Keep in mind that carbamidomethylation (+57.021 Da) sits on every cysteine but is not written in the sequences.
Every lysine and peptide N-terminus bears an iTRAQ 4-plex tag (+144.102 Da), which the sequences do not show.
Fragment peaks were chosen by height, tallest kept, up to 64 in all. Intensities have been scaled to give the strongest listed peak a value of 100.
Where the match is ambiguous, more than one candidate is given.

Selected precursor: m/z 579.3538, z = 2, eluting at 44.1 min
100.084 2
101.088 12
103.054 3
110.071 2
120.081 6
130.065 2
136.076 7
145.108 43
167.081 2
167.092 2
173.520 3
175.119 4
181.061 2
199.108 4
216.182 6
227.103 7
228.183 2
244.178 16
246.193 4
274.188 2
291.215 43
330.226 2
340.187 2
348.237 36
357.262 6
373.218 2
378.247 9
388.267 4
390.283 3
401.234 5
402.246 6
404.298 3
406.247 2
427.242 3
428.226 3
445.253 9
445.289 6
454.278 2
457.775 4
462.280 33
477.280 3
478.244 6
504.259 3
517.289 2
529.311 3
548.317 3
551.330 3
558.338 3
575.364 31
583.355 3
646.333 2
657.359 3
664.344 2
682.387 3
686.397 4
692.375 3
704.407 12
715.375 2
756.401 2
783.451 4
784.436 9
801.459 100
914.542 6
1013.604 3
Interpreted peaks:
ion	m/z
y1	291.215
y2	348.237
y3	462.280
y4	575.364
y5	704.407
y6	801.459
y6 2+	401.234
y7	914.542
y7 2+	457.775
b1	244.178
b2	357.262
b4	583.355
y1-NH3	274.188
y2-H2O	330.226
y3-NH3	445.253
y4-NH3	558.338
y5-H2O	686.397
y6-H2O	783.451
y6-NH3	784.436
a1	216.182
PE-CO internal	199.108
PE internal	227.103
IPE internal	340.187
intact tag	145.108
First choice: VIPELNGK - 90%
Elemental formula: C47[13C]6H92N12[15N]2O14
Error: -11.1 ppm
Intensity explained: 74%
Bonds covered: 7 of 7
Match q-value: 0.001
Source protein: Glyceraldehyde-3-phosphate dehydrogenase (GAPDH, P04406)
Protein positions: 220-227
Observed mass: 1156.693 Da
Order not shown by the fragments: none

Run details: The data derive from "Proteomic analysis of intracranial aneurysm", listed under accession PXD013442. The sample under study is from Homo sapiens. Conditions of this sample: material: brain vessel tissue; groups in itraq mix: control and three intracranial aneurysm subgroups (pooled). Digested with trypsin. Run on LTQ Orbitrap, fragmented with HCD.